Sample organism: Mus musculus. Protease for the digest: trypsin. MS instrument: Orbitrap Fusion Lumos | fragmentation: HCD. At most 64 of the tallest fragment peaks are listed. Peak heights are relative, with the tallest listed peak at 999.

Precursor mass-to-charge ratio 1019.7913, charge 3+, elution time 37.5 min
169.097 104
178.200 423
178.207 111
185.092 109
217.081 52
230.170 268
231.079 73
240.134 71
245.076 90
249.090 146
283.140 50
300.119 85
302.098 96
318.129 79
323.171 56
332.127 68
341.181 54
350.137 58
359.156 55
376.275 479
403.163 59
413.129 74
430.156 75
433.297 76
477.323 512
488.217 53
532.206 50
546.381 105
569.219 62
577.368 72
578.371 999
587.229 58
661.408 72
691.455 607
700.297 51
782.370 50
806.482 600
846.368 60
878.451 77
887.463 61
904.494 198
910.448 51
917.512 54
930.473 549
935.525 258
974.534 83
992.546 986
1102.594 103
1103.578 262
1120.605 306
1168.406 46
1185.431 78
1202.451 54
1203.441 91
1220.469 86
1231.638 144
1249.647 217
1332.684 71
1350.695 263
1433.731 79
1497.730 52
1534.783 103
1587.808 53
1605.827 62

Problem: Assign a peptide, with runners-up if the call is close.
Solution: TTDEGTSNNGENPAATM(ox)TEQGEDITTK(tmt)
Confidence: probable, 95%

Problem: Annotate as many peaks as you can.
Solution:
169.097	int(PA)
185.092	b2-H2O
217.081	int(TD)
230.170	whole tag
231.079	int(TM(ox)-H2O)
240.134	int(PAA)
245.076	int(DE)
249.090	int(TM(ox))
283.140	int(NPA)
300.119	b3-H2O
302.098	int(DEG)
318.129	b3
332.127	int(TM(ox)T-H2O)
341.181	int(PAAT)
350.137	int(TM(ox)T)
359.156	int(TEQ)
376.275	y1
430.156	int(QGED)
477.323	y2
488.217	int(PAATM(ox))
578.371	y3
587.229	b6-H2O
691.455	y4
806.482	y5
910.448	y15-H2O++
917.512	y6-H2O
935.525	y6
974.534	y7-H2O
992.546	y7
1102.594	y8-H2O
1103.578	y8-NH3
1120.605	y8
1202.451	b12-H2O
1203.441	b12-NH3
1220.469	b12
1231.638	y9-H2O
1249.647	y9
1332.684	y10-H2O
1350.695	y10
1433.731	y11-CH4SO
1497.730	y11
1534.783	y12-CH4SO

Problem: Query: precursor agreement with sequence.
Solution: Taking 1019.7928 as the calculated m/z, the error equals -1.5 ppm.